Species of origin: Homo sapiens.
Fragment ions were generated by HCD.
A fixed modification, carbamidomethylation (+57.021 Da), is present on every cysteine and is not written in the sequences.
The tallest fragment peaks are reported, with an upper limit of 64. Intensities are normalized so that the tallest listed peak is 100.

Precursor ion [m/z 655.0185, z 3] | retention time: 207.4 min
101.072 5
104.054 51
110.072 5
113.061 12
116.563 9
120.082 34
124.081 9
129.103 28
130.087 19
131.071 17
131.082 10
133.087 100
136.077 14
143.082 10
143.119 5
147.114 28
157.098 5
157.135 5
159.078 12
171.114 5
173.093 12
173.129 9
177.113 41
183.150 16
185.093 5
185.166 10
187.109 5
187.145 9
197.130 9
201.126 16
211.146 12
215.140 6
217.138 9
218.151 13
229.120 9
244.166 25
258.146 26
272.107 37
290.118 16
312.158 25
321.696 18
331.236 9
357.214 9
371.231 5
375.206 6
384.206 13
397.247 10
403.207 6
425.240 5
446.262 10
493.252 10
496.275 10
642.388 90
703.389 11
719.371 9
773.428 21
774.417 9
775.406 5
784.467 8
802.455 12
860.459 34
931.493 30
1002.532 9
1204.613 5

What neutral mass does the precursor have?
Take the m/z, subtract 1.00728, multiply what remains by 3, and you get 1962.034 Da.

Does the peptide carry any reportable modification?
None to report.

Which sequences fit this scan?
ASMISGLVTTAASMPVDIAK (almost certain, 99%)

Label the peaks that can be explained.
- 104.054: imm M
- 129.103: y1-18
- 130.087: y1-17
- 131.082: a2
- 143.082: internal AA
- 143.119: internal GL-28
- 147.114: y1
- 159.078: b2
- 171.114: internal GL
- 173.093: internal TA
- 197.130: internal PV
- 201.126: y2-17
- 218.151: y2
- 229.120: internal DI
- 258.146: internal ISG
- 272.107: b3-18
- 290.118: b3
- 312.158: internal PVD
- 321.696: y6(2+)
- 331.236: y3
- 357.214: internal SGLV
- 371.231: internal ISGL
- 375.206: a4
- 403.207: b4
- 425.240: internal PVDI
- 446.262: y4
- 493.252: y10-17(2+)
- 496.275: internal PVDIA
- 642.388: y6
- 773.428: y7
- 860.459: b9
- 931.493: y9
- 1002.532: y10
- 1204.613: y12

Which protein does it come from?
Mitochondrial 2-oxoglutarate/malate carrier protein (SLC25A11, Q02978), residues 225 to 244.

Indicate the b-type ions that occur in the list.
b2, b3, b4 and b9.